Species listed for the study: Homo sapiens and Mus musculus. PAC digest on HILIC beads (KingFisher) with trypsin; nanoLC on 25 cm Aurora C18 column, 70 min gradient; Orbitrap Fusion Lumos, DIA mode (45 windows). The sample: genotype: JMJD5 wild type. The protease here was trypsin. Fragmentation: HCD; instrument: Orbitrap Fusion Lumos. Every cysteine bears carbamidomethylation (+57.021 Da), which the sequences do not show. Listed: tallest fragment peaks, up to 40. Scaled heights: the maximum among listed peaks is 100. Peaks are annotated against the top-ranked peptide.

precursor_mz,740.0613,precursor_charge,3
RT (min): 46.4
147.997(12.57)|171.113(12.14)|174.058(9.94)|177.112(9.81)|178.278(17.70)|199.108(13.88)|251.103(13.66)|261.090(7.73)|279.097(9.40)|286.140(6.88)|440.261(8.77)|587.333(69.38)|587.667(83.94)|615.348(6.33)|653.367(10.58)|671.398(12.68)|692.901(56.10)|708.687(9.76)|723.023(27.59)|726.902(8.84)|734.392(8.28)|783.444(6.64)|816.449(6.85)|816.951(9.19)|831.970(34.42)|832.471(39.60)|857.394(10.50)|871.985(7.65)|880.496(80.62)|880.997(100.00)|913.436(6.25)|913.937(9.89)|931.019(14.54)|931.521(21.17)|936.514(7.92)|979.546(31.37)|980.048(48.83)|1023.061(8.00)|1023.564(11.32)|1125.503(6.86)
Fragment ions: 174.058 b1 | 261.090 b2 | 286.140 int SPT | 440.261 y7²⁺ | 653.367 y11²⁺ | 726.902 y12²⁺ | 734.392 p-NH3³⁺ | 783.444 y13²⁺ | 831.970 y14²⁺ | 832.471 y14²⁺+i | 871.985 y15-NH3²⁺ | 880.496 y15²⁺ | 880.997 y15²⁺+i | 931.019 y16²⁺ | 931.521 y16²⁺+i | 979.546 y17²⁺ | 980.048 y17²⁺+i | 1023.061 y18²⁺ | 1023.564 y18²⁺+i
Proposed peptide: (+42.01)-MSPTPPLFSLPEARTRFTK
Confidence in the match: 99%
Modified residues: acetylation on the N-terminus; Theoretical neutral mass: 2217.1616 Da; Precursor error: +0.2 ppm; Intensity explained: 53%; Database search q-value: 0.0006; From protein: THO complex subunit 1 (THOC1, Q96FV9); Residues: 1-19; Order not shown by the fragments: S9-E12, A13-K19